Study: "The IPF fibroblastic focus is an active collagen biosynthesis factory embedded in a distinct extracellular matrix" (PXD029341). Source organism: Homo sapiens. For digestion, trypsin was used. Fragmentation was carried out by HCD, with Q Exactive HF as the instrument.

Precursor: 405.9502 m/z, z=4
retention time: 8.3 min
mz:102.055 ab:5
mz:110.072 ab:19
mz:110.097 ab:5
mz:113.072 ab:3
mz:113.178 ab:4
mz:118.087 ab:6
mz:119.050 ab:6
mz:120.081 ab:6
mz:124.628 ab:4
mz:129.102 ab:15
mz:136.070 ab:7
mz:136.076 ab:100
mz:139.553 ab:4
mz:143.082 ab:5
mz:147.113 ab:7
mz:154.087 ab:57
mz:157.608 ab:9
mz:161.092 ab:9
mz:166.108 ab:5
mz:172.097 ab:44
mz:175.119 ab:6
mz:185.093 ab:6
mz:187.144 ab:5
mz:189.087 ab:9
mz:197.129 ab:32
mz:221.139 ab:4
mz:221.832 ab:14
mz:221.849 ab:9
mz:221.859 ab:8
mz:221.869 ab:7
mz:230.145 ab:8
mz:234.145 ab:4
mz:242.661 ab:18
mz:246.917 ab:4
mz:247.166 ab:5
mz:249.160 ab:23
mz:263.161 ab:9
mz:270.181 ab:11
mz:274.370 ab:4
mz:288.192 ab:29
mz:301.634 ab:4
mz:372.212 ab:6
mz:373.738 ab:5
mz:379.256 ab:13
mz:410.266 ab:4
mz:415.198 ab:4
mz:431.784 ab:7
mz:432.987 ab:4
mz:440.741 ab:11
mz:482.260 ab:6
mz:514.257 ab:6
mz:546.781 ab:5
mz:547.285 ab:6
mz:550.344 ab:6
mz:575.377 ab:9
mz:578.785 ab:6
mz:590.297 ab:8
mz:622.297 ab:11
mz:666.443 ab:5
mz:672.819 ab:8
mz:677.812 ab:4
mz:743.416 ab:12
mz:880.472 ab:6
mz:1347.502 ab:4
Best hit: YLTSEM[Oxidation]HGARPGASK
How sure: firm, 99%
Mods: oxidation on M6
Molecular formula: C68H109N21O23S
Precursor mass error: -0.6 ppm
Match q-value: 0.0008
Protein match: von Willebrand factor (VWF, P04275)
Protein positions: 1780-1794
Species: Homo sapiens
What each peak is:
102.055  E immonium
110.072  H immonium
129.102  y1-H2O+
136.076  Y immonium
147.113  y1+
234.145  y2+
249.160  a2+
372.212  y8++
415.198  y12+++
440.741  y9++
482.260  y10-CH4SO++
514.257  y10++
546.781  y11-CH4SO++
547.285  y11-CH4SO++ isotope
578.785  y11++
590.297  y12-CH4SO++
622.297  y12++
672.819  y13++
743.416  y8+
880.472  y9+